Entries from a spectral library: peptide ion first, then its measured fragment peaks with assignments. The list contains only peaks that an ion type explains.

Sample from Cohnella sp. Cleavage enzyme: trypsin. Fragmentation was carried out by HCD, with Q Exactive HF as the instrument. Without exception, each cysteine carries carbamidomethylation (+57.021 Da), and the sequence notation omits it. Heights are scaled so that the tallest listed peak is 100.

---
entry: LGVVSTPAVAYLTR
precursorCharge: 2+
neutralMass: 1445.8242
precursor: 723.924
mz: [136.076, 171.114, 175.120, 256.166, 270.181, 341.255, 369.252, 445.760, 623.352, 890.512, 991.562, 1078.592, 1177.665]
rel_int: [20, 13, 25, 7, 54, 13, 9, 7, 6, 100, 24, 59, 22]
annotation: ["imm Y", "b2", "y1", "GVV internal", "b3", "a4", "b4", "y8++", "y5", "y8", "y9", "y10", "y11"]
Assignment confidence: secure

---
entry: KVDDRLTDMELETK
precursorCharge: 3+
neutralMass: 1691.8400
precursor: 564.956
mz: [101.108, 102.056, 104.053, 129.103, 130.087, 147.113, 211.144, 230.150, 248.161, 359.194, 463.732, 472.242, 490.284, 559.280, 593.776, 602.287, 618.327, 619.327, 658.828, 675.834, 714.841, 723.354, 733.347, 750.371, 774.376, 782.881]
rel_int: [7, 19, 5, 100, 21, 39, 6, 10, 56, 5, 8, 6, 8, 68, 14, 13, 5, 8, 9, 26, 5, 13, 50, 7, 6, 63]
annotation: ["a1", "imm E", "imm M", "y1-H2O", "y1-NH3", "y1", "b2-NH3", "y2-H2O", "y2", "y3-H2O", "b8-NH3++", "b8++", "y4", "p-NH3+++", "b10-NH3++", "b10++", "y10++", "y5", "b11++", "y11++", "b12-NH3++", "b12++", "y12++", "y6", "y13-NH3++", "y13++"]
Assignment confidence: secure

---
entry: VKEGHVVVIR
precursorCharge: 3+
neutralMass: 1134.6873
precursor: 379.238
mz: [102.056, 110.072, 175.120, 288.205, 303.515, 306.120, 324.130, 361.738, 387.272, 390.249, 445.767, 452.226, 454.770, 486.341, 518.818, 551.292, 585.411, 779.494]
rel_int: [22, 82, 100, 17, 29, 15, 22, 36, 60, 26, 30, 23, 38, 98, 91, 27, 56, 23]
annotation: ["imm E", "imm H", "y1", "y2", "y8+++", "EGH-H2O internal", "EGH internal", "y6++", "y3", "y7++", "y8-H2O++", "KEGH internal", "y8++", "y4", "y9++", "b5", "y5", "y7"]
Assignment confidence: secure

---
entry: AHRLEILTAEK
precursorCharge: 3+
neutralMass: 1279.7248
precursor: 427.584
mz: [102.056, 110.072, 129.103, 130.087, 147.113, 209.104, 258.146, 276.158, 304.169, 347.192, 360.711, 403.904, 404.240, 448.240, 458.772, 467.778, 536.821, 561.329, 605.352, 607.331, 720.419]
rel_int: [22, 28, 100, 39, 49, 11, 7, 10, 28, 8, 14, 16, 17, 27, 11, 9, 13, 15, 12, 30, 16]
annotation: ["imm E", "imm H", "y1-H2O", "y1-NH3", "y1", "b2", "y2-H2O", "y2", "b5++", "y3", "b6++", "y10+++", "y10+++ isotope", "y4", "y8++", "b8++", "y9++", "y5", "y10++", "b5", "b6"]
Assignment confidence: secure

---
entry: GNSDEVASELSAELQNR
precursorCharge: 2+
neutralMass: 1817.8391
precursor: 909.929
mz: [101.071, 102.056, 172.072, 175.119, 202.083, 259.104, 289.162, 332.111, 357.104, 374.132, 417.223, 485.164, 486.147, 503.176, 530.307, 584.232, 585.221, 602.244, 656.248, 659.343, 673.276, 730.387, 817.419, 930.501, 1042.511, 1059.546, 1128.555, 1146.580, 1199.593, 1217.614, 1316.678]
rel_int: [7, 11, 12, 18, 7, 9, 8, 6, 7, 6, 17, 9, 9, 14, 21, 8, 10, 12, 14, 20, 7, 26, 63, 43, 6, 25, 6, 70, 6, 100, 23]
annotation: ["imm Q", "imm E", "b2", "y1", "NS internal", "b3", "y2", "SDE internal", "b4-NH3", "b4", "y3", "b5-H2O", "b5-NH3", "b5", "y4", "b6-H2O", "b6-NH3", "b6", "b7-NH3", "y5", "b7", "y6", "y7", "y8", "y9-NH3", "y9", "y10-H2O", "y10", "y11-H2O", "y11", "y12"]
Assignment confidence: secure